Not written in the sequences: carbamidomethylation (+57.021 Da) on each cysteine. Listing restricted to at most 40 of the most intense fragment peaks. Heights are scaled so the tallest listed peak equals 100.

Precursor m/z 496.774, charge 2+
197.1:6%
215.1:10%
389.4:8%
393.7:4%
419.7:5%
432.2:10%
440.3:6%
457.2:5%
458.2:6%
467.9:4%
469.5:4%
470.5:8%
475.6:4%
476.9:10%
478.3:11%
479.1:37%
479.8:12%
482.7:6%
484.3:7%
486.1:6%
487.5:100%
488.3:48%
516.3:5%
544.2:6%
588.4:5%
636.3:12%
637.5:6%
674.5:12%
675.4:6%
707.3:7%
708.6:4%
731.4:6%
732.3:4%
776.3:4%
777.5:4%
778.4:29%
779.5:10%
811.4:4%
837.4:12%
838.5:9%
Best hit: LTAAFENVK
Assignment confidence: 95%
PTMs: none | Elemental formula: C45H73N11O14 | Theoretical neutral mass: 991.5338 Da | Intensity explained: 42% | Backbone bonds with an ion: 4 of 8 | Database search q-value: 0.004 | Organism: Ceratopteris richardii | Residues the ladder does not order: F5-K9
Marked peaks: 487.5: p-H2O²⁺; 778.4: y7; 636.3: y5; 779.5: y7+i; 215.1: b2; 707.3: y6; 440.3: y8²⁺; 486.1: b5-H2O; 197.1: b2-H2O; 637.5: y5+i

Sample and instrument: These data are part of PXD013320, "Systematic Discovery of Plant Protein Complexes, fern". Organism: Ceratopteris richardii. Native protein complexes of fern (Ceratopteris richardii) frond extract were separated by size exclusion chromatography to profile co-fractionating proteins. Runs are consecutive fractions of a single separation, with no treatment comparison. Conditions of this sample: run type: fraction series; material: frond extract; extract: native extract, size exclusion chromatography. Cleaved with trypsin. Instrument = Orbitrap Fusion. Fragment masses are of low resolution, good to about 0.5 m/z.